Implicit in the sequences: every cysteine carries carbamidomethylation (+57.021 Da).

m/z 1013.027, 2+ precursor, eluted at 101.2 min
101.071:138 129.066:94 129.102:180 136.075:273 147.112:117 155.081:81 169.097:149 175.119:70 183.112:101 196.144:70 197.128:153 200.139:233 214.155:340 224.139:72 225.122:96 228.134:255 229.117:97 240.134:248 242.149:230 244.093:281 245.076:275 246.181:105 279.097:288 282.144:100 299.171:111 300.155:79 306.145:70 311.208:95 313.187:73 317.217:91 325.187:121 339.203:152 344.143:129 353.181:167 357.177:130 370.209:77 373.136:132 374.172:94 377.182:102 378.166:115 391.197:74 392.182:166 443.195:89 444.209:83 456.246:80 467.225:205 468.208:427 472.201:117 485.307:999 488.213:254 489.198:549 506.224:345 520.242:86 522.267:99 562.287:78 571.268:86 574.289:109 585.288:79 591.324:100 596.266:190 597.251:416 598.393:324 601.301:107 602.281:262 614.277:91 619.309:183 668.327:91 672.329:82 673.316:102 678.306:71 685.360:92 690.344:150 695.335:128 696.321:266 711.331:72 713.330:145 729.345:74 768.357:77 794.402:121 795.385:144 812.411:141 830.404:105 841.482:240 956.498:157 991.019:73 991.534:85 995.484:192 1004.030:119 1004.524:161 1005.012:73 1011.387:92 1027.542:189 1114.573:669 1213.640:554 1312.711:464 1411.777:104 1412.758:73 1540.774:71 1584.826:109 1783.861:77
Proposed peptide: QLGADEVVVSADGADLPAAVK
Est. probability: 99%
Competing matches: none found
Modified residues: none
Backbone bonds with an ion: 15 of 20
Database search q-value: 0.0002
Protein: Enoyl reductase (ER) domain-containing protein (D9Q98_005342, A0A9D4TLQ5)
Position in protein: 195-215
Species: Chlorella vulgaris
Precursor neutral mass: 2024.039 Da
Order not shown by the fragments: Q1-L2, D5-E6, G13-D15, P17-A18
Matched peaks:
- 147.112: y1
- 246.181: y2
- 317.217: y3
- 485.307: y5
- 598.393: y6
- 841.482: y9
- 956.498: y10
- 1027.542: y11
- 1114.573: y12
- 1213.640: y13
- 1312.711: y14
- 1411.777: y15
- 242.149: b2
- 299.171: b3
- 370.209: b4
- 614.277: b6
- 812.411: b8
- 129.102: y1-18
- 224.139: b2-18
- 225.122: b2-17
- 282.144: b3-17
- 353.181: b4-17
- 467.225: b5-18
- 468.208: b5-17
- 596.266: b6-18
- 597.251: b6-17
- 695.335: b7-18
- 696.321: b7-17
- 794.402: b8-18
- 795.385: b8-17
- 101.071: a1
- 214.155: a2
- 1004.030: prec-18(2+)
- 129.066: internal GA
- 169.097: internal PA
- 229.117: internal EV
- 240.134: internal PAA
- 244.093: internal GAD
- 245.076: internal DE
- 300.155: internal ADL
- 339.203: internal PAAV
- 344.143: internal DEV
- 357.177: internal LGAD
- 373.136: internal GADE
- 1004.524: prec-18(2+) 13C

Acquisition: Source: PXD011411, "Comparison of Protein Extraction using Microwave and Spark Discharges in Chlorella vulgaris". The biological source of the sample is Chlorella vulgaris. The sample: material: whole cells; treatment: spark discharge; extract: pellet; time: directly processed. Digestion of the proteins employed trypsin. MS2 spectra: HCD, acquired on Q Exactive.